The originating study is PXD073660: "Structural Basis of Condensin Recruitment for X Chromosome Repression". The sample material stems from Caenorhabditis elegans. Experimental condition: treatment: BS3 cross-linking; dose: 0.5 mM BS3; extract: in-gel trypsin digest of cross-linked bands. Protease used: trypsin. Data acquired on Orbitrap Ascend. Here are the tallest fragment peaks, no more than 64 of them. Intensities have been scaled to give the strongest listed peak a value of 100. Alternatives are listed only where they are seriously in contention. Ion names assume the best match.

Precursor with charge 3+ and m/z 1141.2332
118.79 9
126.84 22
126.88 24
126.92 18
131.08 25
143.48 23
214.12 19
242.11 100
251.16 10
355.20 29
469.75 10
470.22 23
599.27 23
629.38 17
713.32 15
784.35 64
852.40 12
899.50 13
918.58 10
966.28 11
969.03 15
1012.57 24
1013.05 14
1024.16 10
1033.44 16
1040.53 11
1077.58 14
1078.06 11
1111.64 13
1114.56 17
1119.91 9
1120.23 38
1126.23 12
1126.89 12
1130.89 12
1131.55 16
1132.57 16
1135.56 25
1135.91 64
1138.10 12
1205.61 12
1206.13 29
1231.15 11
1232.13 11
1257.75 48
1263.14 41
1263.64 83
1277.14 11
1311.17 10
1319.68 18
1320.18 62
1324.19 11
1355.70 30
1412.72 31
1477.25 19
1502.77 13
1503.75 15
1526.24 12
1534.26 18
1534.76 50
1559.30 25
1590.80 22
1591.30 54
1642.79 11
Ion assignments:
  918.58 y(8)
  1257.75 y(11)
  629.38 y(11)^2
  969.03 y(16)^2
  1012.57 y(17)^2
  1205.61 y(20)^2
  1263.14 y(21)^2
  1319.68 y(22)^2
  1534.26 y(26)^2
  1590.80 y(27)^2
  242.11 b(2)
  355.20 b(3)
  470.22 b(4)
  599.27 b(5)
  713.32 b(6)
  784.35 b(7)
  1033.44 b(17)^2
  1311.17 y(22)-17^2
  214.12 a(2)
  1119.91 parent-64^3
  1135.56 parent-17^3
  1135.91 parent-17^3 isotope
  1263.64 y(21)^2 isotope
  1534.76 y(26)^2 isotope
  1591.30 y(27)^2 isotope
Candidates, best first:
1. (+26)-SQLDENAIDEQESYRNM(ox)VPEIGKNLFLVK	0.35
2. something unlisted	0.65
Measured neutral mass: 3420.678 Da